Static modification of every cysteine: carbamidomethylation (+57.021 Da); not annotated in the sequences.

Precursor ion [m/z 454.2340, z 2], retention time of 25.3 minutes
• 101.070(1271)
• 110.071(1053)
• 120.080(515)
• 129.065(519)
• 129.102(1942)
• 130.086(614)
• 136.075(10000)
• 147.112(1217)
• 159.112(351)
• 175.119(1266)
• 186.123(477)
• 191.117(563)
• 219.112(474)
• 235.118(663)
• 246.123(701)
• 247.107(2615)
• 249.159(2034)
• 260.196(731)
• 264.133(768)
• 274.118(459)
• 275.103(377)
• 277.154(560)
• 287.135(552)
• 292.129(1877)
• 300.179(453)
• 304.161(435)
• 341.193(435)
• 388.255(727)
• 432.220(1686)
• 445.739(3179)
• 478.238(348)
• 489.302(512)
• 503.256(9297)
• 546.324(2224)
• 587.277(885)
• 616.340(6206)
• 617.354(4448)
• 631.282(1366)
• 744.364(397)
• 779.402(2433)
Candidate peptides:
- GAYLAQER, 0.99
Theoretical neutral mass: 906.4559 Da; Precursor mass error: -2.7 ppm; Backbone bonds with an ion: 6 of 7; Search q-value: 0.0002; Protein's organism: Homo sapiens
Annotated peaks: a2 (101.070), b2 (129.065), immonium Y (136.075), y1 (175.119), internal YL-CO (249.159), a3 (264.133), b3-H2O (274.118), internal YL (277.154), y2-NH3 (287.135), b3 (292.129), y2 (304.161), y3 (432.220), y4 (503.256), b6-NH3 (587.277), y5 (616.340), y6 (779.402)

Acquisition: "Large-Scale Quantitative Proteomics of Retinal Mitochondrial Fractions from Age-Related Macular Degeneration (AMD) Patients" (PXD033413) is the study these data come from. The origin of the sample is Homo sapiens. Sample conditions: material: retinal pigment epithelium, organelle-enriched fraction; clinical group: early AMD (Minnesota Grading System stage 2). The peptides result from digestion with trypsin. Spectra were acquired on Orbitrap Fusion Lumos.